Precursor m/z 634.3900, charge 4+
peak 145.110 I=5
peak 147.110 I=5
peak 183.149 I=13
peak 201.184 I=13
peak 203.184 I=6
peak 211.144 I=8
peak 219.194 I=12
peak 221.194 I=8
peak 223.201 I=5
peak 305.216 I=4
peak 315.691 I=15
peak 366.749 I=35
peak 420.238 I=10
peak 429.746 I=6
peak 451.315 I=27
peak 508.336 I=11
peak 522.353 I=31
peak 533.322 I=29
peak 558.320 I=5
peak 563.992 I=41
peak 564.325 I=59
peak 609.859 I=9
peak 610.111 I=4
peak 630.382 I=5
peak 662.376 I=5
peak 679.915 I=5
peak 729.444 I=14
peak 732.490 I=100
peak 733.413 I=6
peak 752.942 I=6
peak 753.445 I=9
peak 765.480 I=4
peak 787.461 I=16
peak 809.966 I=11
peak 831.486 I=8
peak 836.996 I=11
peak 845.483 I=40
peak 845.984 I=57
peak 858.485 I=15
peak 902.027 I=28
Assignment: [iTRAQ8plex]-DLPVEVDK[iTRAQ8plex]NAIPLAK[iTRAQ8plex]
Est. probability: 0.99
PTMs: an iTRAQ 8-plex tag on the N-terminus, an iTRAQ 8-plex tag on K8 and an iTRAQ 8-plex tag on K15
Monoisotopic mass: 2533.5248 Da
Intensity explained: 64%
Bond coverage: 10 of 14
Fragment ions: 183.149 internal LP-CO, 211.144 internal LP, 305.216 intact tag, 366.749 y4++, 420.238 b1, 451.315 y1, 522.353 y2, 533.322 b2, 662.376 internal DK[iTRAQ8plex]N, 729.444 b4, 732.490 y4, 733.413 internal DK[iTRAQ8plex]NA, 752.942 b8++, 753.445 b8++ M+1, 809.966 b9++, 845.483 b10++, 845.984 b10++ M+1, 858.485 b5, 902.027 b11++

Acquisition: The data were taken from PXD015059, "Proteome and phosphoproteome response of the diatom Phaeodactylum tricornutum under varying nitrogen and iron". The biological material was derived from Phaeodactylum tricornutum. Conditions of this sample: material: cells; fraction: fraction 1. Acquired on LTQ Orbitrap Velos.